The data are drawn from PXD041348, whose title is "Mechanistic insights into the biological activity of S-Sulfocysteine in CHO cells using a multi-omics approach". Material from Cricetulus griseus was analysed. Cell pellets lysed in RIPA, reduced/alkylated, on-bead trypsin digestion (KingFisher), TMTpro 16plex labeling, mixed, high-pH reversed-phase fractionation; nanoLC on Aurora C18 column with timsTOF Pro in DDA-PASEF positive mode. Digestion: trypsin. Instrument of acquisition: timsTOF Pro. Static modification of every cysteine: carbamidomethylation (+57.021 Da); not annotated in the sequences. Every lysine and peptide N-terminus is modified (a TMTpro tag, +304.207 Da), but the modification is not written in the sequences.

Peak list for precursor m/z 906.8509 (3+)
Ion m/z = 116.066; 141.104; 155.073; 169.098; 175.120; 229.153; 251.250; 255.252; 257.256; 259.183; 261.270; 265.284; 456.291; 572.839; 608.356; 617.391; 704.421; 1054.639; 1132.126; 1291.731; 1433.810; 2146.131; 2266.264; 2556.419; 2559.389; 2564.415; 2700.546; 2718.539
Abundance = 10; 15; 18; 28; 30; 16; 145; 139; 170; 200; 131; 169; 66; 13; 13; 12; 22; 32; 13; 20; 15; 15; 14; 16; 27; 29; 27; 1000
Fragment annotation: y1 175.120, y4 456.291, y10 1291.731, y12 1433.810, b4 617.391, b5 704.421, b20++ 1132.126, b9-H2O 1054.639, precursor 2718.539
Plausible peptides: {"LAGASPATVAAAAAGSGSKDPLAR": "90%"}
Cleavages seen: 6 of 23
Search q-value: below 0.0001
Organism: Cricetulus griseus
Residues the ladder does not order: L1-A4, P6-A12, G15-D20, P21-A23